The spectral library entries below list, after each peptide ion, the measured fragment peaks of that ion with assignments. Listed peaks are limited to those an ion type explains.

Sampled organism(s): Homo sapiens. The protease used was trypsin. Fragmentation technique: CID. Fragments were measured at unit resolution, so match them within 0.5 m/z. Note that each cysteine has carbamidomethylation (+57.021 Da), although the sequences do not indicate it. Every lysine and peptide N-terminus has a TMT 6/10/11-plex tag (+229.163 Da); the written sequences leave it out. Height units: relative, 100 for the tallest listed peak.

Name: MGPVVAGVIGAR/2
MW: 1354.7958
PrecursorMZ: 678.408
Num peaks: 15
333.12 22 a(1)
361.11 34 b(1)
418.27 54 b(2)
586.21 15 a(4)
614.30 32 b(4)
615.27 8 b(4) 13C
643.34 17 y(7)
669.21 25 prec-H2O 2+
713.24 17 b(5)
784.47 16 b(6)
841.37 33 y(9) or b(7)
938.60 46 y(10)
940.65 62 b(8)
995.59 100 y(11)
996.64 33 y(11) 13C
Match confidence: almost certain, 99%